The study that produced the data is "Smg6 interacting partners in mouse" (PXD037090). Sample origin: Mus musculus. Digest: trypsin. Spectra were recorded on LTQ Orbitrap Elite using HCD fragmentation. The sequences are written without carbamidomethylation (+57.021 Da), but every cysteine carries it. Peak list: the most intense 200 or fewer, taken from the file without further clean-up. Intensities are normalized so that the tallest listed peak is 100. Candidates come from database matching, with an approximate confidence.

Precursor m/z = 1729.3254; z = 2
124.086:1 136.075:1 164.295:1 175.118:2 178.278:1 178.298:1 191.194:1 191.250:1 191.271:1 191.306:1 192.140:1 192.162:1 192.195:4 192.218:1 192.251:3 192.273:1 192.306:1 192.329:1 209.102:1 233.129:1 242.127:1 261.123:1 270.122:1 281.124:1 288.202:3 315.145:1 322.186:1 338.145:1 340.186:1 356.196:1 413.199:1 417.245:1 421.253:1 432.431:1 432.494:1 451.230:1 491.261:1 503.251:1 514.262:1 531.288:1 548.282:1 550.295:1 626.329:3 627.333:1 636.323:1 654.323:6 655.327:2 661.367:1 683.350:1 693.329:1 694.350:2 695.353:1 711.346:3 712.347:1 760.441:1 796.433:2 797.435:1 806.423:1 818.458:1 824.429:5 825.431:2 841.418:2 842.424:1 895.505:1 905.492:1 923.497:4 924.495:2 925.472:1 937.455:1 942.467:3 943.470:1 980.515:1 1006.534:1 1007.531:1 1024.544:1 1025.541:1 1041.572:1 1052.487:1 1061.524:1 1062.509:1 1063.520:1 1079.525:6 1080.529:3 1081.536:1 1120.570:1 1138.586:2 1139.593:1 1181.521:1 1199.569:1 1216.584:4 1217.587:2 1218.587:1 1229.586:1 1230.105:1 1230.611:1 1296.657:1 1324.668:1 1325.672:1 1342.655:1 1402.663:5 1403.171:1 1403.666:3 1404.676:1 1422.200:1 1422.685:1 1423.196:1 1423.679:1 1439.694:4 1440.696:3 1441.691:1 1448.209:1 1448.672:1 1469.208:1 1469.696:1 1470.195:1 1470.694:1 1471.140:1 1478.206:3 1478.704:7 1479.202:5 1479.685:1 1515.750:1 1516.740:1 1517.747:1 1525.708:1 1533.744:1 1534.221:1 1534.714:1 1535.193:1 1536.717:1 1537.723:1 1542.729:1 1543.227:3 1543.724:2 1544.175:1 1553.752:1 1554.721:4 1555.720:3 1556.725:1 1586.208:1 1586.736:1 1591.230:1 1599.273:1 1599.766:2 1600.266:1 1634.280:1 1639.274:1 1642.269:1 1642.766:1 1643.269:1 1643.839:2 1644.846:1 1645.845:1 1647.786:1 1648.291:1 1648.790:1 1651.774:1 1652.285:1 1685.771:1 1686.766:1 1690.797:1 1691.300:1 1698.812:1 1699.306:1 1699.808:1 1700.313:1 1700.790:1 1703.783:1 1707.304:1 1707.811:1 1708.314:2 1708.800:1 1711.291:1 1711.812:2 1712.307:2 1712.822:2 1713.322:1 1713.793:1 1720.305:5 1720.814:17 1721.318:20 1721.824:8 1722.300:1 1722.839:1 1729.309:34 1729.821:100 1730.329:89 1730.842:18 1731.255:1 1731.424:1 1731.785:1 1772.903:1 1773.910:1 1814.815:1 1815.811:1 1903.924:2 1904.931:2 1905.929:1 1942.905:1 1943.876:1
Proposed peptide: YPIEHGIITNWDDMEKIWHHTFYNELR
Confidence: 99%
Other candidates: nothing close
Modified residues: none
Share of listed intensity explained: 35%
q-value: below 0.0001
What each peak is:
| m/z | ion |
|---|---|
| 175.118 | y(1) |
| 288.202 | y(2) |
| 417.245 | y(3) |
| 531.288 | y(4) |
| 694.350 | y(5) |
| 841.418 | y(6) |
| 942.467 | y(7) |
| 1079.525 | y(8) |
| 1216.584 | y(9) |
| 1402.663 | y(10) |
| 1515.750 | y(11) |
| 1643.839 | y(12) |
| 1903.924 | y(14) |
| 1478.206 | y(23)²⁺ |
| 1542.729 | y(24)²⁺ |
| 1599.273 | y(25)²⁺ |
| 1647.786 | y(26)²⁺ |
| 261.123 | b(2) |
| 503.251 | b(4) |
| 923.497 | b(8) |
| 1024.544 | b(9) |
| 1138.586 | b(10) |
| 1324.668 | b(11) |
| 1439.694 | b(12) |
| 1554.721 | b(13) |
| 1685.771 | b(14) |
| 1814.815 | b(15) |
| 1942.905 | b(16) |
| 1642.269 | b(26)²⁺ |
| 514.262 | y(4)-NH3 |
| 1061.524 | y(8)-H2O |
| 1062.509 | y(8)-NH3 |
| 1469.208 | y(23)-H2O²⁺ |
| 1469.696 | y(23)-NH3²⁺ |
| 1534.221 | y(24)-NH3²⁺ |
| 1639.274 | y(26)-NH3²⁺ |
| 356.196 | b(3)-H2O |
| 905.492 | b(8)-H2O |
| 1006.534 | b(9)-H2O |
| 1120.570 | b(10)-H2O |
| 1536.717 | b(13)-H2O |
| 233.129 | a(2) |
| 895.505 | a(8) |
| 1720.305 | precursor-H2O²⁺ |
| 1720.814 | precursor-NH3²⁺ |
| 340.186 | int PIE |
| 421.253 | int HGII |
| 136.075 | Imm-Y |
| 695.353 | y(5) isotope |
| 842.424 | y(6) isotope |
| 924.495 | b(8) isotope |
| 943.470 | y(7) isotope |
| 1007.531 | b(9)-H2O isotope |
| 1025.541 | b(9) isotope |
| 1063.520 | y(8)-NH3 isotope |
| 1080.529 | y(8) isotope |
| 1081.536 | y(8) 2nd isotope |
| 1139.593 | b(10) isotope |
| 1217.587 | y(9) isotope |
| 1218.587 | y(9) 2nd isotope |
| 1325.672 | b(11) isotope |
| 1403.666 | y(10) isotope |
| 1404.676 | y(10) 2nd isotope |
| 1440.696 | b(12) isotope |
| 1441.691 | b(12) 2nd isotope |
| 1470.195 | y(23)-NH3²⁺ isotope |
| 1470.694 | y(23)-NH3²⁺ 2nd isotope |
| 1478.704 | y(23)²⁺ isotope |
| 1479.202 | y(23)²⁺ 2nd isotope |
| 1534.714 | y(24)-NH3²⁺ isotope |
| 1537.723 | b(13)-H2O isotope |
| 1543.227 | y(24)²⁺ isotope |
| 1543.724 | y(24)²⁺ 2nd isotope |
| 1555.720 | b(13) isotope |
| 1556.725 | b(13) 2nd isotope |
| 1599.766 | y(25)²⁺ isotope |
| 1600.266 | y(25)²⁺ 2nd isotope |
| 1642.766 | b(26)²⁺ isotope |
| 1643.269 | b(26)²⁺ 2nd isotope |
| 1644.846 | y(12) isotope |
| 1645.845 | y(12) 2nd isotope |
| 1648.291 | y(26)²⁺ isotope |
| 1648.790 | y(26)²⁺ 2nd isotope |
| 1686.766 | b(14) isotope |
| 1721.318 | precursor-NH3²⁺ isotope |
| 1721.824 | precursor-NH3²⁺ 2nd isotope |
| 1815.811 | b(15) isotope |
| 1904.931 | y(14) isotope |
| 1905.929 | y(14) 2nd isotope |